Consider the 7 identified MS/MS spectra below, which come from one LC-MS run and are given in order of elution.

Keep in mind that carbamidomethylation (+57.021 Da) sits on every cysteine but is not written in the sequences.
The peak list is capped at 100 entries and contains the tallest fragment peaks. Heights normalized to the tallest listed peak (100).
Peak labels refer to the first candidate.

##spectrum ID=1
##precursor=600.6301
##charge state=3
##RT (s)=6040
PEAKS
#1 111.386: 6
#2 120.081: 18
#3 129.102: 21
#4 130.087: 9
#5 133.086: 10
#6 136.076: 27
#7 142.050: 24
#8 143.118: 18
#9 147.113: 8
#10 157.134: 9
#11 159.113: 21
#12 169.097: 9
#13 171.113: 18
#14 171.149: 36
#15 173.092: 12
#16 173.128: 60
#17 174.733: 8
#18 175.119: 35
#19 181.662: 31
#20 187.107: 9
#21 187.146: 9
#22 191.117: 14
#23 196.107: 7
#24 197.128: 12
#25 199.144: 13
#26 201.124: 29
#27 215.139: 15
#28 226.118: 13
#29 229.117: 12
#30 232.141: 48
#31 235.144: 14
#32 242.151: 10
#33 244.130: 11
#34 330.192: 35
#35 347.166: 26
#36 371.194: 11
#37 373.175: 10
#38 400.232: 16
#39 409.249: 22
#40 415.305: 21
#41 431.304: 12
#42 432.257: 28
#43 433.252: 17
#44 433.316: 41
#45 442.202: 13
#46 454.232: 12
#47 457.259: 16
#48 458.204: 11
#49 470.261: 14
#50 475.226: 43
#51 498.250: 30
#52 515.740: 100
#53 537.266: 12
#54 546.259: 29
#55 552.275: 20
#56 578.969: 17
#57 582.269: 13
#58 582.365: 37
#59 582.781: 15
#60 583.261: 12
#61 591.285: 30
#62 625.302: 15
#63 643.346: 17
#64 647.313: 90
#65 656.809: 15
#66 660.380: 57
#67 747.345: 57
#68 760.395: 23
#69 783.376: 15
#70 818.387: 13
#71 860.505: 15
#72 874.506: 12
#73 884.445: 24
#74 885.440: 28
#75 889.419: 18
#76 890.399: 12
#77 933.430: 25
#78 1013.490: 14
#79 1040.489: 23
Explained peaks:
ion	m/z
y1 +R	175.119
y2 +G	232.141
y3 +N[+0.9840]	347.166
y4 +Q	475.226
y5 +A	546.259
y6 +T	647.313
y7 +I	760.395
b2 +VV	199.144
b5 +GVD	470.261
b11	1040.489
y4-NH3	458.204
y13-H2O 2+	656.809
a2	171.149
int VGVD	371.194
Top hit: VVGVDPASGEEITAQN[+0.9840]GR (near certain, 99%)
PTMs: deamidation on N16
Calculated mass: 1798.8697 Da
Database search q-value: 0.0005
From protein: DNA topoisomerase 1 (topA, P9WG49)

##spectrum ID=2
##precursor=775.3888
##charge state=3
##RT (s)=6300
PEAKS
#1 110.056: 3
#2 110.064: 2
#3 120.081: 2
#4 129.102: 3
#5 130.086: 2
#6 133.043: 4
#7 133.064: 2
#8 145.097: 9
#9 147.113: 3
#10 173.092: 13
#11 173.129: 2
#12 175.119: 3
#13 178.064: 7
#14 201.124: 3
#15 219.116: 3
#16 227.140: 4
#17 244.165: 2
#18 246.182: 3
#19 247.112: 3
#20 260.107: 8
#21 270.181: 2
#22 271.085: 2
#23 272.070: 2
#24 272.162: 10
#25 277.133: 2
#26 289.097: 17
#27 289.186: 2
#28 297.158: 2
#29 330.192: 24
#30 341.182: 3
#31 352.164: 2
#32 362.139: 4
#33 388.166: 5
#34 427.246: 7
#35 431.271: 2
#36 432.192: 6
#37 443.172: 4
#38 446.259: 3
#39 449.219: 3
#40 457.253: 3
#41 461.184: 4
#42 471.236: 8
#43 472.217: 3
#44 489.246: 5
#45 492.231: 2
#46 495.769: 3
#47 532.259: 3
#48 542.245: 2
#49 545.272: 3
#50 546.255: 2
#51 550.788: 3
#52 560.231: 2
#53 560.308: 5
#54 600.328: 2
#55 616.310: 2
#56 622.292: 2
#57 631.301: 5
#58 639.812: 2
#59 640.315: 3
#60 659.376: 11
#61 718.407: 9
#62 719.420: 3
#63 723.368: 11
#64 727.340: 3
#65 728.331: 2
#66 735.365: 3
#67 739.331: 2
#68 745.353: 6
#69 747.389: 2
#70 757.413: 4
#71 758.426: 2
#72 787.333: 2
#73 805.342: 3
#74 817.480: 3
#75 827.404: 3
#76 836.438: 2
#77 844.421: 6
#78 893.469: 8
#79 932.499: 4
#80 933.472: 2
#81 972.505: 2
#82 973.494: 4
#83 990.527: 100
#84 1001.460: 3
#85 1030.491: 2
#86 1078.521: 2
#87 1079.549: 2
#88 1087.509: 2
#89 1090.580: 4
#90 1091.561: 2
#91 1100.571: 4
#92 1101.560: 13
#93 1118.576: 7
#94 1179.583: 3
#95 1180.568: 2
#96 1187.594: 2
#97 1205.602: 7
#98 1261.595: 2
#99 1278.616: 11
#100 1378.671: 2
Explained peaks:
ion	m/z
y1 +K	147.113
y2 +V	246.182
y7	718.407
y8 +V	817.480
y9 +D	932.499
y11 +GT	1090.580
y12 +D	1205.602
b2 +M[+15.9949]V	247.112
b3 +D	362.139
b8	805.342
y1-H2O	129.102
y1-NH3	130.086
y12-H2O	1187.594
y20-H2O 2+	972.505
y22-H2O 2+	1079.549
b8-H2O	787.333
b10-H2O	1001.460
a2	219.116
Top hit: M[+15.9949]VDPTSGTITVDGTDVSTVNAVK at M+1 (very likely, 90%)
PTMs: oxidation on M1
Calculated mass: 2322.1261 Da
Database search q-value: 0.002
From protein: ABC-type quaternary amine transporter (proV, O69724)

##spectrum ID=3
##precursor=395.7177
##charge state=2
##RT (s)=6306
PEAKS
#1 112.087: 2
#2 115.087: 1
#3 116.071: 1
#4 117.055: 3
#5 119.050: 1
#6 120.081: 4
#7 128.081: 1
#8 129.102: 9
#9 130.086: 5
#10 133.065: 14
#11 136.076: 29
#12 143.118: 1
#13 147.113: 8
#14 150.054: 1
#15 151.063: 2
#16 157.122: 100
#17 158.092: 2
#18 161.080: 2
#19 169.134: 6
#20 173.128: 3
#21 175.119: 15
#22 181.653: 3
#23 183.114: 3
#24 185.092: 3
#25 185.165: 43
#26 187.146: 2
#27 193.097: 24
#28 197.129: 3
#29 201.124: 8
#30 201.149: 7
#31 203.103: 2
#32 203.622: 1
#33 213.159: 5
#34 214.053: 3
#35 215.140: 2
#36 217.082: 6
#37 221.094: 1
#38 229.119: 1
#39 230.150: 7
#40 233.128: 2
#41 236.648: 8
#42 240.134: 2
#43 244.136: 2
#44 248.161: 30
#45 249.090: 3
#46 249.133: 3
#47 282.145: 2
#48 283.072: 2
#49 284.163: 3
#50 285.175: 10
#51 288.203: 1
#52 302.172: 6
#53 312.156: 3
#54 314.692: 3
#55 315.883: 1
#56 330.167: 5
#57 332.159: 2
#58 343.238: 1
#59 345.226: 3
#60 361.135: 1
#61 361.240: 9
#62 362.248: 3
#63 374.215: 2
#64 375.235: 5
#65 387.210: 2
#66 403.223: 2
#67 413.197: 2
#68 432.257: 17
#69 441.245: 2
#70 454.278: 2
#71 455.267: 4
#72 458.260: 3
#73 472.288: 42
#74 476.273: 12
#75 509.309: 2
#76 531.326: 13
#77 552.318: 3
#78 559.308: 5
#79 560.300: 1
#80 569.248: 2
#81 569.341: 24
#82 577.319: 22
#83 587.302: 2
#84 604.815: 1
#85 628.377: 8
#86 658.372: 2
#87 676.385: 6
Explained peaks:
ion	m/z
y1 +R	175.119
y2 +I	288.203
y3 +S	375.235
y4 +P	472.288
y4 2+	236.648
y5 +P	569.341
y5 2+	285.175
b2 +GY	221.094
y1-NH3	158.092
y4-H2O	454.278
y5-NH3	552.318
a2	193.097
int PPS	282.145
Imm-R-NH3	112.087
Imm-Y	136.076
Top hit: GYPPSIR at M+1 (near certain, 98%)
PTMs: none
Calculated mass: 788.4181 Da
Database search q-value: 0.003
From protein: LexA repressor (lexA, P9WHR7)

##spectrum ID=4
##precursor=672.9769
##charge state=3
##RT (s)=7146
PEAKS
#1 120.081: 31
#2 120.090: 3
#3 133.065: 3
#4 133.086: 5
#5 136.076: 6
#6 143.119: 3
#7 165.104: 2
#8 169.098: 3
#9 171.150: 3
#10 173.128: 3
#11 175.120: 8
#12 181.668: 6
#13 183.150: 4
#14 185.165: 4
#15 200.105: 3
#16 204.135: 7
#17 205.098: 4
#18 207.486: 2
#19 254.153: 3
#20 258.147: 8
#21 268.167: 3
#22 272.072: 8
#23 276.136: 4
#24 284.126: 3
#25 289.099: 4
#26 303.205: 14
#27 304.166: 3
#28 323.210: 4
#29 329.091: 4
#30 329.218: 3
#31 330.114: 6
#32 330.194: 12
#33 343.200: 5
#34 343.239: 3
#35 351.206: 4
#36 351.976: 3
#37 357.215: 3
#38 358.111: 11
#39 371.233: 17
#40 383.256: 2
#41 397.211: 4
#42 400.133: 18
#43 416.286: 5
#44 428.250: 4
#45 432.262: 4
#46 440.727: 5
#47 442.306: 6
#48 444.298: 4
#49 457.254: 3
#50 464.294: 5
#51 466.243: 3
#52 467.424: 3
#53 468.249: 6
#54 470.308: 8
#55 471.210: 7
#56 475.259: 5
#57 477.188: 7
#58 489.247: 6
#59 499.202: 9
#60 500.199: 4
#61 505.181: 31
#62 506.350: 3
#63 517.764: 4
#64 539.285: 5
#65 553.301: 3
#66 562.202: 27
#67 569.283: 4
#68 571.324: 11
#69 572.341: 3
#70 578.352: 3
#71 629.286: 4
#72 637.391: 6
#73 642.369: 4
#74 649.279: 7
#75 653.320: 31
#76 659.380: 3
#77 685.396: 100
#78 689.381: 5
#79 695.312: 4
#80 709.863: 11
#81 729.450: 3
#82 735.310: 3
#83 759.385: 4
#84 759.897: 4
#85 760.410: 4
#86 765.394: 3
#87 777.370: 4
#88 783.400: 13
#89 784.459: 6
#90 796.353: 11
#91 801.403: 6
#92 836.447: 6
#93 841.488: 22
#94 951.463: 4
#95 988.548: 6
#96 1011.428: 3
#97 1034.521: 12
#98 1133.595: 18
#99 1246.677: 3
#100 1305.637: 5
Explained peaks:
ion	m/z
y1 +R	175.120
y2 +E	304.166
y4 +QG	489.247
y5 +C	649.279
y6 +F	796.353
y8 +SQ	1011.428
b8	801.403
b5-H2O	468.249
b6-H2O	569.283
b8-H2O	783.400
a3	258.147
Imm-F	120.081
Top hit: TPSTVTVDFGSQFCQGER at M+1 (very likely, 85%)
PTMs: only the fixed ones
Calculated mass: 2014.9055 Da
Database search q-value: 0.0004
From protein: Probable conserved membrane protein (Rv3482c, I6YG92)

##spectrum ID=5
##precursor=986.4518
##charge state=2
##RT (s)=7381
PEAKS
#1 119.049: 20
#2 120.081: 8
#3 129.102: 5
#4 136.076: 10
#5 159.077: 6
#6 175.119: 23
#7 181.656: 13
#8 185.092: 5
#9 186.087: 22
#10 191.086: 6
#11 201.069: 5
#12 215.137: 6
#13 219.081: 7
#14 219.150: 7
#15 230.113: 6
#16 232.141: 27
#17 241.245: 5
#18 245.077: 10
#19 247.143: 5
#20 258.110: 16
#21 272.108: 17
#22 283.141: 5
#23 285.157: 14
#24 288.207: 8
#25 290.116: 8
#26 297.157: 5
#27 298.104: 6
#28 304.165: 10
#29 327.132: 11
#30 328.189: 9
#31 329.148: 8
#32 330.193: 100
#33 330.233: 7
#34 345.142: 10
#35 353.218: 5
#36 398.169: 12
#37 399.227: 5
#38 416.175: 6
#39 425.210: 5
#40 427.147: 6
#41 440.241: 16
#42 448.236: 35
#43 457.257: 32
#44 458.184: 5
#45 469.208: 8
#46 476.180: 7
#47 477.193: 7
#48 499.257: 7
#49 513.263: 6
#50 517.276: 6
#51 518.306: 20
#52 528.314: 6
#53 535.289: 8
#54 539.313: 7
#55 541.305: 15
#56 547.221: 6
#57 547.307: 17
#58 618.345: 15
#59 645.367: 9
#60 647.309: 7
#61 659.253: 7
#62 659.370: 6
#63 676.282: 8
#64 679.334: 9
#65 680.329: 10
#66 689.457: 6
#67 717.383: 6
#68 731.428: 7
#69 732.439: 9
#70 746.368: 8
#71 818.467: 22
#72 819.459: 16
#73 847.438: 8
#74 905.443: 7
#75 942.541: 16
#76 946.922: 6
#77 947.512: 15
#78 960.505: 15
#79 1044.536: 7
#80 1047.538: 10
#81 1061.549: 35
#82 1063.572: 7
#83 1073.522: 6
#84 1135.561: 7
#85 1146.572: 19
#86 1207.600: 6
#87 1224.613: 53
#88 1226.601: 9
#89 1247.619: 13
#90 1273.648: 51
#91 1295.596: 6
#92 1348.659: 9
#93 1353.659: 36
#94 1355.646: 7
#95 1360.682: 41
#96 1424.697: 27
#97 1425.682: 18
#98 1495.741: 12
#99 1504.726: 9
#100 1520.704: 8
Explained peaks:
ion	m/z
y1 +R	175.119
y2 +L	288.207
y3 +C	448.236
y4 +V	547.307
y5 +A	618.345
y6 +L	731.428
y7 +S	818.467
y8 +E	947.512
y9 +N	1061.549
y10 +Y	1224.613
y11 +E	1353.659
y12 +A	1424.697
y13 +A	1495.741
b2 +MS	219.081
b3 +A	290.116
b5 +AD	476.180
b6 +A	547.221
y9-NH3	1044.536
y10-NH3	1207.600
b2-H2O	201.069
b3-H2O	272.108
a2	191.086
int AAD	258.110
int AADA	329.148
int SAAD	345.142
Imm-Y	136.076
Top hit: MSAADAAEYNESLAVCLR at M+1 (near certain, 99%)
PTMs: only the fixed ones
Calculated mass: 1969.8874 Da
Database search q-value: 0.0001
From protein: Probable enoyl-CoA hydratase EchA18 (Enoyl hydrase) (Unsaturated acyl-CoA hydratase) (Crotonase) (echA18, O50402)

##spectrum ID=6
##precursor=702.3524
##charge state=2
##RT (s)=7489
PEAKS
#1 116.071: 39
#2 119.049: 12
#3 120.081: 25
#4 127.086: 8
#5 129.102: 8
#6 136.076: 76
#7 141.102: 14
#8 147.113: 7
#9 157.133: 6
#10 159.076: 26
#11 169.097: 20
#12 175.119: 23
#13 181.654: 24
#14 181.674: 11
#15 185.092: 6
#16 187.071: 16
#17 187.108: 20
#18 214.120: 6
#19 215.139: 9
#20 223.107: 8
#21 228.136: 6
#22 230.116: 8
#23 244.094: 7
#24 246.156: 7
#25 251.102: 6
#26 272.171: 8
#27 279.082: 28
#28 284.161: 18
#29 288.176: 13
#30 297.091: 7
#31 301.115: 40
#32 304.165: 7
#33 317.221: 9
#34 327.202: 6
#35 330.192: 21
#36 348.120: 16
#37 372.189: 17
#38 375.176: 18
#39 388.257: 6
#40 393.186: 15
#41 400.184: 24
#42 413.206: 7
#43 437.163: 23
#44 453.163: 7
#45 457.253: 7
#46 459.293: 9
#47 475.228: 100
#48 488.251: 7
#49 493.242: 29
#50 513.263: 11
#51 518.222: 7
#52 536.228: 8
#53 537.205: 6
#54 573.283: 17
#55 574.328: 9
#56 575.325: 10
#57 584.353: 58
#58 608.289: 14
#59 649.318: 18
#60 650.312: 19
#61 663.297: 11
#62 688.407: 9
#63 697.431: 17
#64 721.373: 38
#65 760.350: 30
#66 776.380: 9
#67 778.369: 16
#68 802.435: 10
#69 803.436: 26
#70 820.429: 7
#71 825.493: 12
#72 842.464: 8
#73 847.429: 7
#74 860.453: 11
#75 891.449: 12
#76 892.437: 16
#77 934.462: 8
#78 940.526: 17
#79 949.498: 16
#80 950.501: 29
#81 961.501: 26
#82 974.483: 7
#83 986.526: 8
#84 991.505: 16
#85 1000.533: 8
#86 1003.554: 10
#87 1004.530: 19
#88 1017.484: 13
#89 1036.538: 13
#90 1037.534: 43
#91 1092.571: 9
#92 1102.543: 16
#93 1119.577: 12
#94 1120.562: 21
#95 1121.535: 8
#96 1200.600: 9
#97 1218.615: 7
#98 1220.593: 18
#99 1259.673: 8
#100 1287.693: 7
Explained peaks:
ion	m/z
y1 +P	116.071
y2 +A	187.108
y3 +P	284.161
y4 +E[+23.9581]	437.163
y5 +V	536.228
y6 +L	649.318
y7 +E	778.369
y8 +I	891.449
y9 +L	1004.530
b2 +DA	187.071
b3 +G	244.094
b4 +G	301.115
b5 +V	400.184
b6 +L	513.263
b11	1120.562
y2-H2O	169.097
y5-H2O	518.222
y7-H2O	760.350
y9-H2O	986.526
b11-H2O	1102.543
a2	159.076
a5	372.189
int GGV	214.120
int GGVL	327.202
Top hit: DAGGVLIELVEPAP + an aluminium ion in place of three protons (+23.958 Da) (site open) (very likely, 90%)
From protein: Conserved protein (Rv1322A, L7N6B1)

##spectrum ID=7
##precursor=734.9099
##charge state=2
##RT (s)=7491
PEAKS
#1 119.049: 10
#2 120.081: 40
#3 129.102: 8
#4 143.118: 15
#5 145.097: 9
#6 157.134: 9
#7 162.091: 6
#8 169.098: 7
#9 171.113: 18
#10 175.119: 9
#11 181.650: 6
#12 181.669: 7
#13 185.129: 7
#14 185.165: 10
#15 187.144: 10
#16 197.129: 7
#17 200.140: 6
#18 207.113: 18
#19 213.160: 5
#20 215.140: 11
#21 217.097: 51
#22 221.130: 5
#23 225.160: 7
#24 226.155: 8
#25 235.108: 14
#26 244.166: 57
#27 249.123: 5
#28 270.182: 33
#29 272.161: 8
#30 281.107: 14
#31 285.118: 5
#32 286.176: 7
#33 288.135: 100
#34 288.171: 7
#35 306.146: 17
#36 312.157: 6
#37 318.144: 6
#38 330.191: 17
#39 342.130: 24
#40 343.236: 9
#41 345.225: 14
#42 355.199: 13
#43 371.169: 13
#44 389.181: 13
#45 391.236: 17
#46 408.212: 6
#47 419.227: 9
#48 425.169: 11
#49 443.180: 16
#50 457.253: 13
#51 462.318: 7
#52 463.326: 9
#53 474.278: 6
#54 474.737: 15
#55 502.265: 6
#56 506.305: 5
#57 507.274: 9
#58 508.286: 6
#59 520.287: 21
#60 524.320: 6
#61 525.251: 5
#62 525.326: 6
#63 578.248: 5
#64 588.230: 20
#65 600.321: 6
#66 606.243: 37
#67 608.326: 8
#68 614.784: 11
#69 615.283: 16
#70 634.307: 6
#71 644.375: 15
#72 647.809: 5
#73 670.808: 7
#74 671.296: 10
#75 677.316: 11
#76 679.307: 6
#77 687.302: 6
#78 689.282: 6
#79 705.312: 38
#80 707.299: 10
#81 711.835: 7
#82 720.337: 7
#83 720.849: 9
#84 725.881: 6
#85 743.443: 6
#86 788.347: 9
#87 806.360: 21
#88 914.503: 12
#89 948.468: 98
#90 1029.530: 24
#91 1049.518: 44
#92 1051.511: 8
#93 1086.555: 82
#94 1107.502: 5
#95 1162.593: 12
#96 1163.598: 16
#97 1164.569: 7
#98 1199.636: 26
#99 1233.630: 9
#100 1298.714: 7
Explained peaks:
ion	m/z
y1 +R	175.119
y3 +VA	345.225
y6 +ALD	644.375
y7 +V	743.443
y9 +GN	914.503
y10 +N[+0.9840]	1029.530
y11 +G	1086.555
y12 +I	1199.636
y12 2+	600.321
y13 +V	1298.714
b2 +AV	171.113
b3 +V	270.182
a2	143.118
Top hit: AVVIGN[+0.9840]GNVALDVAR (near certain, 99%)
PTMs: deamidation on N6
Calculated mass: 1467.8045 Da
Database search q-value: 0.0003
From protein: NADPH-ferredoxin reductase FprA (fprA, P9WIQ3)

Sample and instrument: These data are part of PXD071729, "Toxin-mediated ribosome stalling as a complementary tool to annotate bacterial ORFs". Origin (species): Mycobacterium tuberculosis H37Rv. The enzyme used for digestion was trypsin. Acquired on Orbitrap Eclipse.